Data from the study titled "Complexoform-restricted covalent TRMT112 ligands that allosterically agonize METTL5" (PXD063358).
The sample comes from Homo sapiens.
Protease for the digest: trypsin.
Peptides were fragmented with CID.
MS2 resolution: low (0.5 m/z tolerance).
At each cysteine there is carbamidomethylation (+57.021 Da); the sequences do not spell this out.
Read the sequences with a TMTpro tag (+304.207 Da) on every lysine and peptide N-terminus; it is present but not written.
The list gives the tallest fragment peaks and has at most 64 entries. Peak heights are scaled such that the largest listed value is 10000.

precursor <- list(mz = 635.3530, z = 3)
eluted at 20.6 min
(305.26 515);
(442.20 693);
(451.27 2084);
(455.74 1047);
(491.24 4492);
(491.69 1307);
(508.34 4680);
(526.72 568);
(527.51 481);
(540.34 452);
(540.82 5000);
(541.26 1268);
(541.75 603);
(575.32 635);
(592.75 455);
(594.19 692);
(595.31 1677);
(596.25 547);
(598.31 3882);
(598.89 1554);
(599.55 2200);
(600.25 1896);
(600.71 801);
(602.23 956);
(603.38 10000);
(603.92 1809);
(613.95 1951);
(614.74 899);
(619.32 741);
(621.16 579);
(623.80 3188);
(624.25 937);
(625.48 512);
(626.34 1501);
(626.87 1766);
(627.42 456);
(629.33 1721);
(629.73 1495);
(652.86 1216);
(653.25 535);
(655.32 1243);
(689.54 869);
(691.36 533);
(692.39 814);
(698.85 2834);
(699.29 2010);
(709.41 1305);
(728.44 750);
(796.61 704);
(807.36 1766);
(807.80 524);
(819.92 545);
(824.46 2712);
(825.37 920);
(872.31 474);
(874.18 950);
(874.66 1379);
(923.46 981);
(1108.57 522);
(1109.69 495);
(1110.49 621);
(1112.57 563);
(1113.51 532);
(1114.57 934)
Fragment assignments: 451.27 y1 +K | 508.34 y2 +G | 595.31 y3 +S | 709.41 y4 +N | 824.46 y5 +D | 923.46 y6 +V | 1108.57 y8 +NA | 652.86 y10 2+ +PV | 442.20 b1 +H | 600.25 b3 +SA | 455.74 b6 2+ +PVN | 491.24 b7 2+ +A | 540.82 b8 2+ +V | 598.31 b9 2+ +D | 655.32 b10 2+ +N | 698.85 b11 2+ +S | 691.36 y4-H2O | 692.39 y4-NH3 | 807.36 y5-NH3 | 629.33 precursor-H2O 3+ | 596.25 y3 iso1 | 825.37 y5 iso1
Candidates: {"HSAPVNAVDNSGK": 0.99}
Modifications: only the fixed ones
Molecular formula: C69[13C]14H136N20[15N]4O26
Measured neutral mass: 1903.037 Da